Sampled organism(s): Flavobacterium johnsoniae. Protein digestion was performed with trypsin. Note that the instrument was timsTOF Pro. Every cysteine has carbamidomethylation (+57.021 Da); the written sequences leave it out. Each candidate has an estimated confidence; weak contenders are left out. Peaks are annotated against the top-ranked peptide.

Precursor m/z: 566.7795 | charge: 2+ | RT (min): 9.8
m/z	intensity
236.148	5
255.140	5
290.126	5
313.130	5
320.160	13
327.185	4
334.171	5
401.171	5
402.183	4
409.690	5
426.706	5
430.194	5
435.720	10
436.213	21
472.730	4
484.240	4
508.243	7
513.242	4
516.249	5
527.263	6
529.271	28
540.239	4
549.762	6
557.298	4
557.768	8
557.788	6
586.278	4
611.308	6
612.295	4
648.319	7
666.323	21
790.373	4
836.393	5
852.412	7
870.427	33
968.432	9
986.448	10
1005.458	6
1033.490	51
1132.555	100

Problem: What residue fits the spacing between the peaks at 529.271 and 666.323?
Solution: Observed difference: 137.052. Matching residue: histidine (H). Residue mass: 137.059.

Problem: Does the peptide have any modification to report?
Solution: Negative.

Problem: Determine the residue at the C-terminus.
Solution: K (lysine).

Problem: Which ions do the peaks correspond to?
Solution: y5 = 529.271 | y6 = 666.323 | y8 = 870.427 | y8^2 = 435.720 | y9 = 1033.490 | b3 = 320.160 | b9 = 986.448 | y6-18 = 648.319 | y8-18 = 852.412 | y8-18^2 = 426.706 | y9-18^2 = 508.243 | b5-18 = 586.278 | b9-18 = 968.432 | p-18^2 = 557.768 | p = 1132.555

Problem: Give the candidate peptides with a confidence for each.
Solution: VYGFHGTSHK
Estimated confidence: 99%

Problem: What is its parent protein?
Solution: Acetate kinase (ackA, A5FE24), residues 175 to 184.

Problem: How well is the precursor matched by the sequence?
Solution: With a calculated m/z of 566.7803, the error comes to -1.5 ppm.